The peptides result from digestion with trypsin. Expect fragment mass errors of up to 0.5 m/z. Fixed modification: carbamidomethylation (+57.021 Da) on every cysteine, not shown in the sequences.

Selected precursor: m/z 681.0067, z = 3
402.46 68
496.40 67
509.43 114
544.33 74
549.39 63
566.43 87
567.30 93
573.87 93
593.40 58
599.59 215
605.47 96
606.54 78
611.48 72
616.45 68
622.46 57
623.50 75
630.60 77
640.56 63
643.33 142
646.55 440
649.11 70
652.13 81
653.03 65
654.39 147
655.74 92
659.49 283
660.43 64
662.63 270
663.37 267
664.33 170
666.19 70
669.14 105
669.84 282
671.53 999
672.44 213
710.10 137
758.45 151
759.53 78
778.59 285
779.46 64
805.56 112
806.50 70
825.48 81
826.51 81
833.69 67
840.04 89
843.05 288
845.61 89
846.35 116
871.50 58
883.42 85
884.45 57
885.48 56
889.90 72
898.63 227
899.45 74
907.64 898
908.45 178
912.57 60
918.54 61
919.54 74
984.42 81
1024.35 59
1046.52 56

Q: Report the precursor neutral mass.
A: By the relation M = (m/z − 1.00728) × 3, M is 2039.998 Da.

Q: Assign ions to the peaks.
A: 544.33 = y5 | 918.54 = y8 +DKM | 509.43 = y9++ +V | 567.30 = y10++ +D | 710.10 = y13++ +ASQ | 778.59 = y14++ +H | 843.05 = y15++ +E | 907.64 = y16++ +E | 643.33 = y17+++ +I | 1024.35 = b9

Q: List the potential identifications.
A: NIEEHASQDVDKMILGNK
Confidence: firm, 98%

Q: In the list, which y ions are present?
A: y5, y8, y9, y10, y13, y14, y15, y16 and y17.

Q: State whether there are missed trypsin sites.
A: Yes: after K12 (1 in all).

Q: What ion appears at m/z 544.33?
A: m/z: 544.33 | Ion: y5 | Description: the last 5 residues (ILGNK), charge 1+

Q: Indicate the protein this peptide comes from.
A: Ras-related protein Rab-8A (A0A8W8P4D7), residues 149 to 166 (shared; other genes: 4).